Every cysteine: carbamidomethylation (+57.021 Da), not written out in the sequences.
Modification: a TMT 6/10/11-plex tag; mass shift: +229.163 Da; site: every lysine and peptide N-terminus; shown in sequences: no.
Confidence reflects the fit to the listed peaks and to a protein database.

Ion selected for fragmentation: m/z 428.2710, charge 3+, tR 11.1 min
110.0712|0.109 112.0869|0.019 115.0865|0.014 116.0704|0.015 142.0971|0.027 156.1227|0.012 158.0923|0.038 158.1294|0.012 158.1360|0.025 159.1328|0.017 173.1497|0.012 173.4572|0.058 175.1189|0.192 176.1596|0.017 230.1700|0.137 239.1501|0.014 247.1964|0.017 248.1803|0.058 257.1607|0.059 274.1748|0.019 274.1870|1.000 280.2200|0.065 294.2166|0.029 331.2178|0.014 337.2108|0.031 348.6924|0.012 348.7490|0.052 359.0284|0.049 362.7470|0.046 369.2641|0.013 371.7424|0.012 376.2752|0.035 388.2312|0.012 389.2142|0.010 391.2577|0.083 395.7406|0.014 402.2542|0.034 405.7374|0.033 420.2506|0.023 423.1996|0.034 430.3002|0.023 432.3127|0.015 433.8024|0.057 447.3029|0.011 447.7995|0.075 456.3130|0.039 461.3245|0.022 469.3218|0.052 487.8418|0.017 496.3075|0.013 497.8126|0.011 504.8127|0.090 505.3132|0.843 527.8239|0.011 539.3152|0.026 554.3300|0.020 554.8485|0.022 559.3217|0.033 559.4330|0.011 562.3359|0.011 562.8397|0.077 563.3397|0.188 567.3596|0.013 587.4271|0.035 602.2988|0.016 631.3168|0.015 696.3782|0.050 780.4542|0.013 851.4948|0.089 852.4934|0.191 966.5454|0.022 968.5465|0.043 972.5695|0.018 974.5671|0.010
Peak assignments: 110.0712 immonium H, 112.0869 immonium R-NH3, 158.0923 y1-NH3, 175.1189 y1, 230.1700 tag ion, 257.1607 y2-NH3, 274.1870 y2, 294.2166 b1²⁺, 348.6924 y6²⁺, 362.7470 b2²⁺, 389.2142 y3, 391.2577 b3²⁺, 423.1996 HGID internal, 447.7995 b4²⁺, 496.3075 b5-H2O²⁺, 505.3132 b5²⁺, 554.8485 b6²⁺, 559.3217 y5, 559.4330 a1, 587.4271 b1, 696.3782 y6
ID: KHGIDVR
ID confidence: 0.99
Runners-up: nothing close
Molecular formula: C51[13C]8H101N15[15N]2O14
Precursor error: -0.9 ppm
Intensity explained: 61%
Bond coverage: 6 of 6
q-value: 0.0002
From protein: Mth938 domain-containing protein (AAMDC, Q9H7C9)
Position in protein: 87-93
Order taken from the database: none

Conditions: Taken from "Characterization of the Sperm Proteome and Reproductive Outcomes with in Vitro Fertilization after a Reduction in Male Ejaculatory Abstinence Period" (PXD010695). The sample was sourced from Homo sapiens. Sample conditions: material: sperm from semen; clinical group: normal. The proteins underwent trypsin digestion. Acquisition details: instrument Orbitrap Fusion, fragmentation HCD.